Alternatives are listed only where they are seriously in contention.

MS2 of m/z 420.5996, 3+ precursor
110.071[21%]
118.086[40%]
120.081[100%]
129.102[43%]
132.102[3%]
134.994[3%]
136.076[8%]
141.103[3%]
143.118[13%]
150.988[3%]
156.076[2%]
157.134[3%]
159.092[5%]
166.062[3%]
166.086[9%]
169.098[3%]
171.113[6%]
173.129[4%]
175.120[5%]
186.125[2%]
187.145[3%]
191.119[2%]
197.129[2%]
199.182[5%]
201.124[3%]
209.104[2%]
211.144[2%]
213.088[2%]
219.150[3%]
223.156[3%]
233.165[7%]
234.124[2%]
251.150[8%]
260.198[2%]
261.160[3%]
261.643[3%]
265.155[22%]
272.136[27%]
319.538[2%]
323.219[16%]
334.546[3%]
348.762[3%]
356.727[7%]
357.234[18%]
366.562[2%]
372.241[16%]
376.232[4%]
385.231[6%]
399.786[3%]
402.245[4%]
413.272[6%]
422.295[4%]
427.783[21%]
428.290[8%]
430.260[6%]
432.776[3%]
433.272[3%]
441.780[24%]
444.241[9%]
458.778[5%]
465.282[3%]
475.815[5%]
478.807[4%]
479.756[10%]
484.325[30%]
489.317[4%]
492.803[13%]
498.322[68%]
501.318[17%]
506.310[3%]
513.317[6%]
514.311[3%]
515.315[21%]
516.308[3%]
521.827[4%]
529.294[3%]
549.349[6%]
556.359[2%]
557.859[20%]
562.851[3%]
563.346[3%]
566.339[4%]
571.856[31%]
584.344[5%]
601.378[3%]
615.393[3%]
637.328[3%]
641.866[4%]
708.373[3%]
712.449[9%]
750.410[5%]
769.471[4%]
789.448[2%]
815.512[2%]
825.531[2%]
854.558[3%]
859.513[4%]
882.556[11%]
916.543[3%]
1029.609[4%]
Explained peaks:
118.09  y1
265.16  y2
272.14  b2
513.32  b4
712.45  b6
356.73  b6^2+
769.47  b7
882.56  b8
441.78  b8^2+
498.32  b9^2+
571.86  b10^2+
566.34  b5-18
376.23  b7-18^2+
432.78  b8-18^2+
489.32  b9-18^2+
562.85  b10-18^2+
563.35  b10-17^2+
854.56  a8
143.12  internal GI-28
171.11  internal GI
186.13  internal KG
233.17  internal LF-28
261.16  internal LF
120.08  imm F
Interpretation: RDLKAKGILFV, 99%
Mods: none
Molecular formula: C59H102N16O14
Theoretical neutral mass: 1258.7761 Da
Error: +0.7 ppm
Intensity explained: 45%
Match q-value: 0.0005
Protein match: 6-phosphogluconate dehydrogenase, decarboxylating (PGD, P52209)
Residues whose order the peaks leave open: R1-D2, L3-K4, A5-K6

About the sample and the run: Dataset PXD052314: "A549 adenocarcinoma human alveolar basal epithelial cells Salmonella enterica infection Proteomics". Organisms in this study: Escherichia coli and Homo sapiens. The sample: strain: A549; material: cells. The peptides under study were measured in the absence of a protease digestion step. Mass spectrometer: Orbitrap Exploris 480. Fragmentation method: HCD.